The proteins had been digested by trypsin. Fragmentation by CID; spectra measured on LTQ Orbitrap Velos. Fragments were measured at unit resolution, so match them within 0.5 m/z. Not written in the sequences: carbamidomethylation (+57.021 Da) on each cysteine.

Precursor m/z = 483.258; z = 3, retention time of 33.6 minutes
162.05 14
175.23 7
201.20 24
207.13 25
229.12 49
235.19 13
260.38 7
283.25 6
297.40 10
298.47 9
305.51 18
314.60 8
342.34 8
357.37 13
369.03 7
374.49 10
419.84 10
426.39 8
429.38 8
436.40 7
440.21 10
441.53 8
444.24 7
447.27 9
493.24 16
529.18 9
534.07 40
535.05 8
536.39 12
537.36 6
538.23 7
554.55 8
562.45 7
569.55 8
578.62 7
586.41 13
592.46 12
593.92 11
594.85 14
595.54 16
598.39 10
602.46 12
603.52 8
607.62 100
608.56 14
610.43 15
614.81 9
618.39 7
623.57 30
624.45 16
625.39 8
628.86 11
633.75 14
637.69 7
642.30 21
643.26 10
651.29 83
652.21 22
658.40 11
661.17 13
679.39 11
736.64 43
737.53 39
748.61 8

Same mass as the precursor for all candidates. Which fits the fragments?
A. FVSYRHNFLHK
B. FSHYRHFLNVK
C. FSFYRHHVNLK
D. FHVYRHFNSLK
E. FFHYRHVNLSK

Choice C, FSFYRHHVNLK. The matched b and y ions number 2 for A, 4 for B, 11 for C, 4 for D and 5 for E.

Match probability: 99%
Annotation: 607.62 y9++ | 651.29 b10++ or y10++ | 534.07 y8++ | 207.13 a2 | 610.43 y5 | 594.85 b9++ | 235.19 b2 | 419.84 b6++ | 374.49 y6++ or y3 | 260.38 y2